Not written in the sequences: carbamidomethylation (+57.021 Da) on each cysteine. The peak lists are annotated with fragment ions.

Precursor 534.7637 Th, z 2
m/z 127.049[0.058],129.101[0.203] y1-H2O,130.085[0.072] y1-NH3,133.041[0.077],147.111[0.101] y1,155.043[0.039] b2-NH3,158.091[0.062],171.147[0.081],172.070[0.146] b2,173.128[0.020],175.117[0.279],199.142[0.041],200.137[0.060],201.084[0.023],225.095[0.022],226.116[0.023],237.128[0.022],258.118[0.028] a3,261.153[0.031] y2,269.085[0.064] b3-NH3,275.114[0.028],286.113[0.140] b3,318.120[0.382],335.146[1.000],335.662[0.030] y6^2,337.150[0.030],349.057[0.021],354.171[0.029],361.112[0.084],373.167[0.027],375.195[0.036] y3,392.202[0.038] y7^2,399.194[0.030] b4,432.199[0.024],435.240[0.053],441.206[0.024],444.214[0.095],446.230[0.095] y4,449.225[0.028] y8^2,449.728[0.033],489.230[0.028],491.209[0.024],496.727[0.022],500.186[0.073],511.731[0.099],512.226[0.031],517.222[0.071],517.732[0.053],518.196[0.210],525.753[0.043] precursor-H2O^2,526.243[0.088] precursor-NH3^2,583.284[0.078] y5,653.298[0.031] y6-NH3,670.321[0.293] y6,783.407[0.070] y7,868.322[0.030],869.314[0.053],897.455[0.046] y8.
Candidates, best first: {"GNNISHANNK": "confident"}
Molecular formula: C42H69N17O16
Calculated monoisotopic mass: 1067.5108 Da
Error: +1.9 ppm
Bond coverage: 8 of 9
Measured neutral mass: 1067.513 Da

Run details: The peptides result from digestion with trypsin. The peptide ions were fragmented by HCD; the mass spectrometer was Orbitrap Exploris 480.